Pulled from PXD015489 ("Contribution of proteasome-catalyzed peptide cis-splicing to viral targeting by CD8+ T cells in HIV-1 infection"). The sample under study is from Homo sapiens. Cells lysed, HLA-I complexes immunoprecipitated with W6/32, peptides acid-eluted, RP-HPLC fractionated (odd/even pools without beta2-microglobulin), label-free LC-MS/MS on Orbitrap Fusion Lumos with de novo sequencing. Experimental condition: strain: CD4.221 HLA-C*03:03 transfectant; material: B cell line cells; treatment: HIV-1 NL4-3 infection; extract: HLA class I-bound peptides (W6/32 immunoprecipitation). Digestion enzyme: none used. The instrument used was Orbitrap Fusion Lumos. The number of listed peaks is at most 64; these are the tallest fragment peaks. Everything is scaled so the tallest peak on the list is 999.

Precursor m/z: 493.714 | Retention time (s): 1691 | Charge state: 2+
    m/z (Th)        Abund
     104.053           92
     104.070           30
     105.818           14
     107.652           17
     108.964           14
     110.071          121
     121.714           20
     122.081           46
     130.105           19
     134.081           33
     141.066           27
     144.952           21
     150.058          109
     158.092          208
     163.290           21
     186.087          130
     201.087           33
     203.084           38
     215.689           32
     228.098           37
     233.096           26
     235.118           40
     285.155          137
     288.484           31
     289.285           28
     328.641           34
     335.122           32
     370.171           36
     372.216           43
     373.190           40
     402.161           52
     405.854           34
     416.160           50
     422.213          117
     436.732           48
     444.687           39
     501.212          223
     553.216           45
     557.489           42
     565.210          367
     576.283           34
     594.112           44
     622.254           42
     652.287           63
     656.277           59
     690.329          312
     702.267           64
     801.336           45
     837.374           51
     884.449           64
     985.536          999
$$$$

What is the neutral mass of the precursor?
985.413 Da, calculated as (m/z − 1.00728) × 2.

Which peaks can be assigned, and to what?
150.06 is y1 +M | 565.21 is y5 | 702.27 is y6 +H | 801.34 is y7 +V | 186.09 is b2 +NA | 285.16 is b3 +V | 422.21 is b4 +H | 576.28 is b6 +PG | 690.33 is b7 +N | 233.10 is y2-CH4SO | 501.21 is y5-CH4SO | 158.09 is a2 | 235.12 is internal-HP | 416.16 is internal-PGNM[Oxidation] | 104.05 is imm(M) | 110.07 is imm(H)

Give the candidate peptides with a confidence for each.
NAVHPGNM[Oxidation]M (prob. 0.99)